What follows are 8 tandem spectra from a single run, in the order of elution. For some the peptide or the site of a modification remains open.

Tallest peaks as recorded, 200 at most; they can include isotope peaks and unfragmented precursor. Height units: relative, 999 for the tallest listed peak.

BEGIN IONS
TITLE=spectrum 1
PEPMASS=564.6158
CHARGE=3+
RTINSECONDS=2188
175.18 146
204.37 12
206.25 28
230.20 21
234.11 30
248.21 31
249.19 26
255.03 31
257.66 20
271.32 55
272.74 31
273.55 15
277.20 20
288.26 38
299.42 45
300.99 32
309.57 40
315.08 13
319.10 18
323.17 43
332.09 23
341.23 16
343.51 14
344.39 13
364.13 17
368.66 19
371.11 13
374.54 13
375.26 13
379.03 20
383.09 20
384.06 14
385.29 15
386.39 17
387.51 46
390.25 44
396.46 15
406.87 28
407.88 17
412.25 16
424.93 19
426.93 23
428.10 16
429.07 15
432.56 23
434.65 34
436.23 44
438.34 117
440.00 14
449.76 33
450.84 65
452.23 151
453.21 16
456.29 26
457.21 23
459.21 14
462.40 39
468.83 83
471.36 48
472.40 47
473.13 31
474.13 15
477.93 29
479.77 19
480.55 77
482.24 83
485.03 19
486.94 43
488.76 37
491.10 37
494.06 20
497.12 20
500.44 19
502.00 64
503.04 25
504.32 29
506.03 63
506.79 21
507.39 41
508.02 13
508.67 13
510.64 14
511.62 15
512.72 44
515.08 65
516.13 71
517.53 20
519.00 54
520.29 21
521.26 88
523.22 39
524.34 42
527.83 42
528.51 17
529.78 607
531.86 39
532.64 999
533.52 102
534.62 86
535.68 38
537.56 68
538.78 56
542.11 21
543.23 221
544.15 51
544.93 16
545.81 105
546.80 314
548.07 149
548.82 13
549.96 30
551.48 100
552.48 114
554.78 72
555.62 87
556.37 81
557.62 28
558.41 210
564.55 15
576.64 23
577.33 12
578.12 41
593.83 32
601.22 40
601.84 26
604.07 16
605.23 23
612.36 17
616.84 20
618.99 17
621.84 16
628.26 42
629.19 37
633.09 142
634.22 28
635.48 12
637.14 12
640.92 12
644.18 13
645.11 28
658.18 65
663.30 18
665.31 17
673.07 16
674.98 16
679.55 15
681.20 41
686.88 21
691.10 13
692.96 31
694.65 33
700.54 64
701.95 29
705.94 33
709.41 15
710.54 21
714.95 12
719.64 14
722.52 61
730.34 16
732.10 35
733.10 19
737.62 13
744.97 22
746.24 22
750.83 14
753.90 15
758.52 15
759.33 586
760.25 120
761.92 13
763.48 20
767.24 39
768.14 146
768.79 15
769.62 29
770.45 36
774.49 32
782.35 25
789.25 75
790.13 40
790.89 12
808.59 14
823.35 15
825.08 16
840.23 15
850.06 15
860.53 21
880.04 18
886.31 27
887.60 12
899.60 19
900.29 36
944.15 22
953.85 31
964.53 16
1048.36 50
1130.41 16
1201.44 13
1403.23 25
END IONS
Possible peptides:
1. (tmt)-RQMEEGVAANSDR	probable, 90%
Species: Paratrimastix pyriformis; Stretches of unproven order: R1-E5, G6-V7, N10-D12
Annotated peaks: y1 at 175.18 | y4 at 491.10 | y6 at 633.09 | y8 at 789.25 | b5++ at 452.23 | b12++ at 759.33 | b7-H2O++ at 521.26 | parent-H2O+++ at 558.41 | y6 isotope at 634.22 | y8 isotope at 790.13

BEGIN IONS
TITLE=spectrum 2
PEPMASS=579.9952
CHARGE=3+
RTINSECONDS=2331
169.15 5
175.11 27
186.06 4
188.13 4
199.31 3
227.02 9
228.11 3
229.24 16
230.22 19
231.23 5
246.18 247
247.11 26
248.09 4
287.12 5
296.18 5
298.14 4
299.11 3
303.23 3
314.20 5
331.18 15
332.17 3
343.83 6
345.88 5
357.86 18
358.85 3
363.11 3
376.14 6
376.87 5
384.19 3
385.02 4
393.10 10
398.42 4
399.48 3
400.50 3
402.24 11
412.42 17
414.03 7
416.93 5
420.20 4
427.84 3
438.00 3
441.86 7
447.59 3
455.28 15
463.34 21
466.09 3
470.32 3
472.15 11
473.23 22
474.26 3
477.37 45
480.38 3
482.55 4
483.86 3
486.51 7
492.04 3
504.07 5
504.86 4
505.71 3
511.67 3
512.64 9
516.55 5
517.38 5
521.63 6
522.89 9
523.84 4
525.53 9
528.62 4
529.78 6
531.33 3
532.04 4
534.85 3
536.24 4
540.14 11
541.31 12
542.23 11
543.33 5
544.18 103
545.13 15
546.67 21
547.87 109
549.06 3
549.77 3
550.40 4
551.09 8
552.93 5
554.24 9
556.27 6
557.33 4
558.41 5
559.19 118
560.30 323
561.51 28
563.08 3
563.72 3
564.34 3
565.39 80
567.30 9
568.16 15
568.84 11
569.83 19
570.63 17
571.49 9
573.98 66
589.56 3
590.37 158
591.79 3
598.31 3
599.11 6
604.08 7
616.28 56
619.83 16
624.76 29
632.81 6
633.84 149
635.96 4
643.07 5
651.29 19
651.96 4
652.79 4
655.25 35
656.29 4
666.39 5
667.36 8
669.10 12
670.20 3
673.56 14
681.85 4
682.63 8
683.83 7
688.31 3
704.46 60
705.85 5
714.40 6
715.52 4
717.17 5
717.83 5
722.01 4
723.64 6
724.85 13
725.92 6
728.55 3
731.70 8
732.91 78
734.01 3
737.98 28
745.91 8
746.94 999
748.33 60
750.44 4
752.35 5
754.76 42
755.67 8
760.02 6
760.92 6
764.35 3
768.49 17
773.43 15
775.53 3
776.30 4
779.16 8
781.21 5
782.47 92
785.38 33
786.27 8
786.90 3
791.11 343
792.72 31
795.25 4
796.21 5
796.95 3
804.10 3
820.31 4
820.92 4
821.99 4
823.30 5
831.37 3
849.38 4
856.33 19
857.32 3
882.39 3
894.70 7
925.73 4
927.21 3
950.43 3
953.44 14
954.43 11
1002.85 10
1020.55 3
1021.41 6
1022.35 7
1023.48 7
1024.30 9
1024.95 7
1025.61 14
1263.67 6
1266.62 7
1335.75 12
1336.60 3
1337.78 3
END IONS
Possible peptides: unknown

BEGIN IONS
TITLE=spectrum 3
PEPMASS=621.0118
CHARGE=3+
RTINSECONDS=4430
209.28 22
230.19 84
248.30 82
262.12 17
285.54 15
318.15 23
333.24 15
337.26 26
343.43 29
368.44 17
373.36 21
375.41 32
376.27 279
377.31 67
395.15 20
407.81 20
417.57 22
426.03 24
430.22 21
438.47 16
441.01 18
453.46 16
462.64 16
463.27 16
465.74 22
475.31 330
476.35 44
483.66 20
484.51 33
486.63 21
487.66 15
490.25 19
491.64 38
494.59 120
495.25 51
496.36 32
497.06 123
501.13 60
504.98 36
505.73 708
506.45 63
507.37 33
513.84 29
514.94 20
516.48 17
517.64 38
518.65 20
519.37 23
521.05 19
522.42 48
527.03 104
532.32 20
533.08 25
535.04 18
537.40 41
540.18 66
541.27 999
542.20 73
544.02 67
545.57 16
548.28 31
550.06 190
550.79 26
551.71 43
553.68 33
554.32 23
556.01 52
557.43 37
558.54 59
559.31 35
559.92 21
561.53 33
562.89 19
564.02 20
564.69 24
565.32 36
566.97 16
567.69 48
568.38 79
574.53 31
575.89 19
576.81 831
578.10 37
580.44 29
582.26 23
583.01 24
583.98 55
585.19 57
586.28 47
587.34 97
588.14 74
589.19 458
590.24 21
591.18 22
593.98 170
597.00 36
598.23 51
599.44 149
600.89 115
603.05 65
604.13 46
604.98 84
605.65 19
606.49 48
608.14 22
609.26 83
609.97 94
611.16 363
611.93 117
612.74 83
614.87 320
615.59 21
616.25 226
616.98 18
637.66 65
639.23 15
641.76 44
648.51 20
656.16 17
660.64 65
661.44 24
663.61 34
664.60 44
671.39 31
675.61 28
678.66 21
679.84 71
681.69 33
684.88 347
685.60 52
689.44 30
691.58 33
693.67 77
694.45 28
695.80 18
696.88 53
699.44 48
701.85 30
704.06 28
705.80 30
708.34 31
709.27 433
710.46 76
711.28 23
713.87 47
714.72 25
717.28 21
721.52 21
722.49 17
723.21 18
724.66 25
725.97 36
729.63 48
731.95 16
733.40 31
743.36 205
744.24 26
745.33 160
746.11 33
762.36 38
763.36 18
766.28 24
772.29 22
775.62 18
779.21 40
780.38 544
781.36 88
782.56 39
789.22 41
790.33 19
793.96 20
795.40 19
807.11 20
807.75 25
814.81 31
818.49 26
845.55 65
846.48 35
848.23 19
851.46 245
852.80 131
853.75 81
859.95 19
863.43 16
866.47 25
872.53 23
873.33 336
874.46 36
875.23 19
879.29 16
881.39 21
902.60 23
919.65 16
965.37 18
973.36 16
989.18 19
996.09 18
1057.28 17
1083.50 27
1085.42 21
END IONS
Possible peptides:
1. (tmt)-SAIDEQHAASFVK(tmt)	probable, 95%
Species: Paratrimastix pyriformis; Stretches of unproven order: S1-D4, S10-F11
Annotated peaks: y1 at 376.27 | y2 at 475.31 | y4 at 709.27 | y5 at 780.38 | y6 at 851.46 | y7++ at 494.59 | b4 at 616.25 | b5 at 745.33 | b6 at 873.33 | b7++ at 505.73 | b8++ at 541.27 | b9++ at 576.81 | b12++ at 743.36 | b10-H2O++ at 611.16 | b11-H2O++ at 684.88 | y1 isotope at 377.31 | y2 isotope at 476.35 | y4 isotope at 710.46 | y5 isotope at 781.36 | b6 isotope at 874.46

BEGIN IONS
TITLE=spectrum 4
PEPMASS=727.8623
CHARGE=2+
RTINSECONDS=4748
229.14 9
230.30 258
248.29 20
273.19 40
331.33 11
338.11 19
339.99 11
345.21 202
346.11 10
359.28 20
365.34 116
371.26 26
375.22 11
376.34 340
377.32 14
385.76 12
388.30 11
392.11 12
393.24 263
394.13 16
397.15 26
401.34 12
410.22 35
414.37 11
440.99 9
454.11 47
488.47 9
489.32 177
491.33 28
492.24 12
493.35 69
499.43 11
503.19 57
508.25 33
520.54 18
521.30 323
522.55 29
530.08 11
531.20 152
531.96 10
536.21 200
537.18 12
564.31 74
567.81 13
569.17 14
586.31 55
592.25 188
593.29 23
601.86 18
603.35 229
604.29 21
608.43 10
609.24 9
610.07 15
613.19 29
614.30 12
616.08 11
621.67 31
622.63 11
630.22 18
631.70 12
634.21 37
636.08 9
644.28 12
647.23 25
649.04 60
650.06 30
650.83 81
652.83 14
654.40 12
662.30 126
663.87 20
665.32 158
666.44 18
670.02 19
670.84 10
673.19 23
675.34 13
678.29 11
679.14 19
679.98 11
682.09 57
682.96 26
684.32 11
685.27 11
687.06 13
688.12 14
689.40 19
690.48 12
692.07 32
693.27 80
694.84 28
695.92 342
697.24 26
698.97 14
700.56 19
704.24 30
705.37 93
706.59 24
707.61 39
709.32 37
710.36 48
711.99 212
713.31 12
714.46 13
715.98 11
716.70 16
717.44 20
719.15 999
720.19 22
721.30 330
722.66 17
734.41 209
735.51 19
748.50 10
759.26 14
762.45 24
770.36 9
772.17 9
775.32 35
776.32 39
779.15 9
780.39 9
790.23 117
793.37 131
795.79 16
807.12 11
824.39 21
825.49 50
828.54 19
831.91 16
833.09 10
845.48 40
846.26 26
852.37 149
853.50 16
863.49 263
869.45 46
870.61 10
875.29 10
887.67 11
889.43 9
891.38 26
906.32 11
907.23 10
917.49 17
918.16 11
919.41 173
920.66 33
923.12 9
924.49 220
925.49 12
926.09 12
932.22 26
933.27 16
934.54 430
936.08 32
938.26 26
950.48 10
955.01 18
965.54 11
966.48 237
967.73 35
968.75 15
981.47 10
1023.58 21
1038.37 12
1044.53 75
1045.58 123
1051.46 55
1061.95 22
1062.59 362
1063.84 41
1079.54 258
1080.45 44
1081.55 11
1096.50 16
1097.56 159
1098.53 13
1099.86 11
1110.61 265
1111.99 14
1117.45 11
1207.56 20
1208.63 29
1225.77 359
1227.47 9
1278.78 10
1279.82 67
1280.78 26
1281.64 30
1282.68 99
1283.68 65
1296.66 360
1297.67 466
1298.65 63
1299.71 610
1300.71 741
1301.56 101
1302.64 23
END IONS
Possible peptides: no peptide assigned

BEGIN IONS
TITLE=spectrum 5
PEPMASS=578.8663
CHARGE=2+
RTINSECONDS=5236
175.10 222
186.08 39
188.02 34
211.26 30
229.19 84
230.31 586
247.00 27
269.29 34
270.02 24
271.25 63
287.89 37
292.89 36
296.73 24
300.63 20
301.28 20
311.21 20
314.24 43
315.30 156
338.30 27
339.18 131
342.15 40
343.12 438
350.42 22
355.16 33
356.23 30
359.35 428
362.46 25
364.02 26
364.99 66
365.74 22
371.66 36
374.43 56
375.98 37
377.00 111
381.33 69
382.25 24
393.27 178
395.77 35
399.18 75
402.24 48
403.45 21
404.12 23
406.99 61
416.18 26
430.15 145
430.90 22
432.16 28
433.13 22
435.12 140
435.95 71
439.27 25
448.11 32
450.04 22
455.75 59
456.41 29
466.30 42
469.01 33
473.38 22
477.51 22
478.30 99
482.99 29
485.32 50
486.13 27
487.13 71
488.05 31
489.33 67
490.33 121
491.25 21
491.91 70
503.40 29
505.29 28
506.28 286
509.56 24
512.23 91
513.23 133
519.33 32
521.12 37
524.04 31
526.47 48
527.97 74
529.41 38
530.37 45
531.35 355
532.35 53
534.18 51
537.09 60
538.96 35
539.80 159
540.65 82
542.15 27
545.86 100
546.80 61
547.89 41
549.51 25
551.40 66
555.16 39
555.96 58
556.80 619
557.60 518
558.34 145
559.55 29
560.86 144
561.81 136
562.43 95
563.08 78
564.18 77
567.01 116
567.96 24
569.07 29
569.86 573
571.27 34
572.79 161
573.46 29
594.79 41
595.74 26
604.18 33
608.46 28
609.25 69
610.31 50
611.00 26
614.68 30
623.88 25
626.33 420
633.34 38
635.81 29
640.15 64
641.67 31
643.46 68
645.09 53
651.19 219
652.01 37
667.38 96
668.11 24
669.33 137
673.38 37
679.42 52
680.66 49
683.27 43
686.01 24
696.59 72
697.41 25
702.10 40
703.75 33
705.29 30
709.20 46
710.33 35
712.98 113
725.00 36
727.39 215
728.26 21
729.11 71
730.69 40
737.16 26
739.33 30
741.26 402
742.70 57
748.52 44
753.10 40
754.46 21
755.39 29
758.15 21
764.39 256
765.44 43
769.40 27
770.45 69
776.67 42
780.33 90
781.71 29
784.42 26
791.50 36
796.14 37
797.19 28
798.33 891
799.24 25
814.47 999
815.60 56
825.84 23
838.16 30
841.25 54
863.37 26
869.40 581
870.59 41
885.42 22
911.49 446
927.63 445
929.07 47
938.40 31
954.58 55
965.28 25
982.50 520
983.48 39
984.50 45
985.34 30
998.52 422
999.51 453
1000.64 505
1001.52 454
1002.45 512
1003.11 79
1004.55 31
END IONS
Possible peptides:
1. (tmt)-ISTPLQIR	probable, 90%
Species: Paratrimastix pyriformis; Stretches of unproven order: P4-L5
Annotated peaks: y1 at 175.10 | y3 at 416.18 | y5 at 626.33 | y6 at 727.39 | y7 at 814.47 | b1 at 343.12 | b2 at 430.15 | b3 at 531.35 | b5 at 741.26 | b6 at 869.40 | b7 at 982.50 | y4-NH3 at 512.23 | b3-H2O at 513.23 | a1 at 315.30 | parent-H2O++ at 569.86 | b3 isotope at 532.35 | y6 isotope at 728.26 | y7 isotope at 815.60 | b6 isotope at 870.59 | b7 isotope at 983.48

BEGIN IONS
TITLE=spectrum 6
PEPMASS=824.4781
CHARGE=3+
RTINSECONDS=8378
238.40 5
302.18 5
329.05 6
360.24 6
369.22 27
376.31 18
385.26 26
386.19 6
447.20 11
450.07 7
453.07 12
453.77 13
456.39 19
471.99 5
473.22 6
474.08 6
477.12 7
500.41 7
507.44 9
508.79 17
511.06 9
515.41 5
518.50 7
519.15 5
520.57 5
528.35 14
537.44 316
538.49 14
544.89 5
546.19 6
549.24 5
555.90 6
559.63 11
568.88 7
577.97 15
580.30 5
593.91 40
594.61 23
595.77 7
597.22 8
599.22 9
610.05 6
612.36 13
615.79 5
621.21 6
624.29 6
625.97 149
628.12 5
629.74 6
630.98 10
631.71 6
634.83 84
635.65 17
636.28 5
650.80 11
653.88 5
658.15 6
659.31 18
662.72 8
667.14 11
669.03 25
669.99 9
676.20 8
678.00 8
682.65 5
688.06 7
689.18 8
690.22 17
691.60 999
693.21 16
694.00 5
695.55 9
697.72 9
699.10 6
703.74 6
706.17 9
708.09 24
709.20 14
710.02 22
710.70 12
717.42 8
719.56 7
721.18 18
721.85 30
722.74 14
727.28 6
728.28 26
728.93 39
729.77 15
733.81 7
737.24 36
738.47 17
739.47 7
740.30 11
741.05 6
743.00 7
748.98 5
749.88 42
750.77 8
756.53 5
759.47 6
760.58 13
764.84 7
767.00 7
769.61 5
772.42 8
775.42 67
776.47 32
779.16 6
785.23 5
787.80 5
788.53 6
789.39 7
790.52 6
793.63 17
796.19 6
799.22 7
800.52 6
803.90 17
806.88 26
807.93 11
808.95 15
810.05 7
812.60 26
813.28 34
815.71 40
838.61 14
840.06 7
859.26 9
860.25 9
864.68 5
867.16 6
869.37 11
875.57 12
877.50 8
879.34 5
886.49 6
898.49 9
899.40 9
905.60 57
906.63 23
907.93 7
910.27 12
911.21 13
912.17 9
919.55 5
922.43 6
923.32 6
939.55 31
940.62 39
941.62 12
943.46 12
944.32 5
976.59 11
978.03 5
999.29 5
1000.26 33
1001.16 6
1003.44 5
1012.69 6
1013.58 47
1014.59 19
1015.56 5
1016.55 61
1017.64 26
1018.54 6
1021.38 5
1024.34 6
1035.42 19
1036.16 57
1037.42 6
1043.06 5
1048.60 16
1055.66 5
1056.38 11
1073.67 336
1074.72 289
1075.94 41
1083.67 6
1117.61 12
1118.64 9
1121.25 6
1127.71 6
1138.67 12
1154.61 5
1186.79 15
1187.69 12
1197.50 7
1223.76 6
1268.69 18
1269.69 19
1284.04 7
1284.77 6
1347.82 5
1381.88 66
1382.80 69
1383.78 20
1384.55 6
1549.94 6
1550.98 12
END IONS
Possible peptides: not identified

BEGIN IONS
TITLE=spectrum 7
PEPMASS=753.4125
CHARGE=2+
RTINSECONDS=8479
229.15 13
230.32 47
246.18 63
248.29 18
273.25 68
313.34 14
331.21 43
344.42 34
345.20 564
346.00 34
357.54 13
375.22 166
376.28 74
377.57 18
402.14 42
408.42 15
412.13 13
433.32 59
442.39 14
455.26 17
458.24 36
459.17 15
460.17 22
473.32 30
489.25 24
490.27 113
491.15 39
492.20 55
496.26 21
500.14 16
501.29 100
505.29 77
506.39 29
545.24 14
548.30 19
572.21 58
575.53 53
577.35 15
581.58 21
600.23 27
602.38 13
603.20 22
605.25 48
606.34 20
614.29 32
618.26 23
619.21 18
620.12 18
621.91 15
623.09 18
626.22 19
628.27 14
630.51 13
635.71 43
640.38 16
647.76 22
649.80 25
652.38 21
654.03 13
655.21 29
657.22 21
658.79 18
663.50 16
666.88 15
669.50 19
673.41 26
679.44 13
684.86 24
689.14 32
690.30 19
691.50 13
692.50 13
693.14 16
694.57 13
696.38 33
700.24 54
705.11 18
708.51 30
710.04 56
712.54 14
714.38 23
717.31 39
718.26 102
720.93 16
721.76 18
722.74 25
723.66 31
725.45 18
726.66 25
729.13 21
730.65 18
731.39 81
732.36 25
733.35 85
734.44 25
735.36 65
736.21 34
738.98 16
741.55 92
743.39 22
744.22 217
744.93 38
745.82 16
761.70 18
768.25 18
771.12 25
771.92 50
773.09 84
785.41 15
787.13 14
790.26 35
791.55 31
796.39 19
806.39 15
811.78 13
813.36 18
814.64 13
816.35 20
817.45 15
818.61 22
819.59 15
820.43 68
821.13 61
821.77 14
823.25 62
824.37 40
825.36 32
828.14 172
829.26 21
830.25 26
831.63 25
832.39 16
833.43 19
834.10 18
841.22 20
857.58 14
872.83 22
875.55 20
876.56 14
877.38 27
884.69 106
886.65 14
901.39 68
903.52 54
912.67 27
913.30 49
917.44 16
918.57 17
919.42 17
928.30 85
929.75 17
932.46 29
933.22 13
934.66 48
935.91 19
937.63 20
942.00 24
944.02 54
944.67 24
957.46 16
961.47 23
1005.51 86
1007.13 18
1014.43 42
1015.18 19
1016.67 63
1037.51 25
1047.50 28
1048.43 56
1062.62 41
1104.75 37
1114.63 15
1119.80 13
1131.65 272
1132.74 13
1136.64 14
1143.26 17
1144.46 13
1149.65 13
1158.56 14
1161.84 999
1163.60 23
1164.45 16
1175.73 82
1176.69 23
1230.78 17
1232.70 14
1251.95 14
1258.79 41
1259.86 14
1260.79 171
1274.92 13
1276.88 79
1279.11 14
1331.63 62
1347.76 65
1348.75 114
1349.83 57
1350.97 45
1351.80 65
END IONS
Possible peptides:
1. (tmt)-DGVPFVSTVEAR	favoured, 80%
Annotated peaks: y2 at 246.18 | y3 at 375.22 | y9 at 1005.51 | y11 at 1161.84 | b1 at 345.20 | b3 at 501.29 | b9 at 1131.65 | b10 at 1260.79 | b11 at 1331.63 | y7-H2O at 743.39 | a3 at 473.32 | parent-H2O++ at 744.22 | b9 isotope at 1132.74

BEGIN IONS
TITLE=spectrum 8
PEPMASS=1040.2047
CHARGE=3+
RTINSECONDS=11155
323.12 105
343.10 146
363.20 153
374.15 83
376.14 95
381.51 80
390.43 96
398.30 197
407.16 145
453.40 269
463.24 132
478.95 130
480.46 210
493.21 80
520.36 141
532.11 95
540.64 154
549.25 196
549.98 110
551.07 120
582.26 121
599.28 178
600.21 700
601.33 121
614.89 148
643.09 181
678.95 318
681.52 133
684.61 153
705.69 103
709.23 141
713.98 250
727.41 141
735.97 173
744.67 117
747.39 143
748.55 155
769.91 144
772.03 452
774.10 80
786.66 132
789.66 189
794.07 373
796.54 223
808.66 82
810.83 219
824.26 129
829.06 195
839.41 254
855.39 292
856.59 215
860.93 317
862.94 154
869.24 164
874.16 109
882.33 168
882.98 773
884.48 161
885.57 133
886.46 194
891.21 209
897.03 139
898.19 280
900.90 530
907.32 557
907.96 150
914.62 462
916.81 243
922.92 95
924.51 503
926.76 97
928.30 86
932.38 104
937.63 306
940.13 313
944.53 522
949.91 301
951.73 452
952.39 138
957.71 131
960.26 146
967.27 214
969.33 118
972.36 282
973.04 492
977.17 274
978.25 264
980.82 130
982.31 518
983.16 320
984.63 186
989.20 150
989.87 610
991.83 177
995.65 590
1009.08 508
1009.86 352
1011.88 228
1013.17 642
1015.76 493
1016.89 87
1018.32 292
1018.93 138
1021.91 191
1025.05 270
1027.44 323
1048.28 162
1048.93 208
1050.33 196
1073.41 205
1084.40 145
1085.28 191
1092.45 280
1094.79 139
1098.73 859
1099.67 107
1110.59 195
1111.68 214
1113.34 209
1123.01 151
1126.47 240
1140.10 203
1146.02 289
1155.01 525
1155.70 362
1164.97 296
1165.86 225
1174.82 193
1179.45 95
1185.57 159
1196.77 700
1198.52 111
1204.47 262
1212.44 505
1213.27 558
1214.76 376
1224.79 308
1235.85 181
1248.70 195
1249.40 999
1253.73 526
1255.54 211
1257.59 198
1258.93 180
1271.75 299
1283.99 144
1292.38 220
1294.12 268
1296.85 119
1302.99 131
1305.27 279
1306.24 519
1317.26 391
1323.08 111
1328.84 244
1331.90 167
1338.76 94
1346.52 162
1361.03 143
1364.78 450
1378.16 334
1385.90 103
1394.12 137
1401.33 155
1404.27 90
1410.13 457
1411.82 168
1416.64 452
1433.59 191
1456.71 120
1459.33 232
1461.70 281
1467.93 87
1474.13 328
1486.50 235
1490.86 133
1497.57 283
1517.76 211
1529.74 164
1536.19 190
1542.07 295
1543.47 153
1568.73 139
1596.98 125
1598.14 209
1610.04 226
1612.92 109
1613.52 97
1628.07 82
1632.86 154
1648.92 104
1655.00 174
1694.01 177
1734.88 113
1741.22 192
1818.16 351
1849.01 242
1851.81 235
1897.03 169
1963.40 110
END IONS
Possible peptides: no peptide assigned

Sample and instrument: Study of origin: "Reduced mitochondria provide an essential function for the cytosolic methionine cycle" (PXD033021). Species of origin: Paratrimastix pyriformis. Differential centrifugation fractions (9 pellets plus cytosol); SP3 trypsin digestion; TMT10plex labelling; pooled and high-pH reversed-phase fractionated into 8 fractions; nanoLC on 50 cm EASY-Spray column, Orbitrap Fusion SPS-MS3. Experimental condition: material: cells; tmt channels: differential centrifugation subcellular fractions (LOPIT). Proteins were digested with trypsin. Instrument: Orbitrap Fusion; fragmentation: CID. Fragments were measured at unit resolution, so match them within 0.5 m/z.